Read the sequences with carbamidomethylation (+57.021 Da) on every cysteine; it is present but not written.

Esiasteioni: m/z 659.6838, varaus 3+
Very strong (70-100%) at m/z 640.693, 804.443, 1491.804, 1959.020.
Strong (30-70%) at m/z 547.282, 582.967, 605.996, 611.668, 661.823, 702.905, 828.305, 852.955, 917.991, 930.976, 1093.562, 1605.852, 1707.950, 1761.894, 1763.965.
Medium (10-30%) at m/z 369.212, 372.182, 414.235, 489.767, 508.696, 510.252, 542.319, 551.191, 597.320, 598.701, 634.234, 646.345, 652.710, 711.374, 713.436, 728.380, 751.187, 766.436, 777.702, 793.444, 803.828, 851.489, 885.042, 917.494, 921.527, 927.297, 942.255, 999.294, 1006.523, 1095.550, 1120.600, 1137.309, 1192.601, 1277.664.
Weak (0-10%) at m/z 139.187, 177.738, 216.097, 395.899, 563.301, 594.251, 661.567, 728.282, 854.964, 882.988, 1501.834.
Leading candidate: GSAGVNSLVVDGAGHGLPLEK [near certain]
Modifications: none
Monoisotopic mass: 1976.0327 Da
Error: -1.6 ppm
Matched intensity: 27%
Cleavages seen: 11 of 20
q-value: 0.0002
Precursor neutral mass: 1976.030 Da
Residues the ladder does not order: G1-A3, A13-G14, H15-K21
Assigned peaks:
m/z 216.097: b3
m/z 372.182: b5
m/z 414.235: internal VNSL
m/z 489.767: y10^2
m/z 547.282: y11^2
m/z 646.345: y13^2
m/z 702.905: y14^2
m/z 793.444: y7
m/z 852.955: y17^2
m/z 921.527: y9
m/z 1093.562: y11
m/z 1192.601: y12
m/z 1491.804: y15
m/z 1605.852: y16

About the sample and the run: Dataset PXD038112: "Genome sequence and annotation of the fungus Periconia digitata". The sample was prepared from Periconia digitata. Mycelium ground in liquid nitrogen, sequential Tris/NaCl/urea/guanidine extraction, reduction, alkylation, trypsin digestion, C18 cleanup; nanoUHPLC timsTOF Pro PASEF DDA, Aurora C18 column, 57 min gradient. The sample: strain: Y3 (CNCM I-4278); material: mycelium. enzyme=trypsin. Instrument: timsTOF Pro.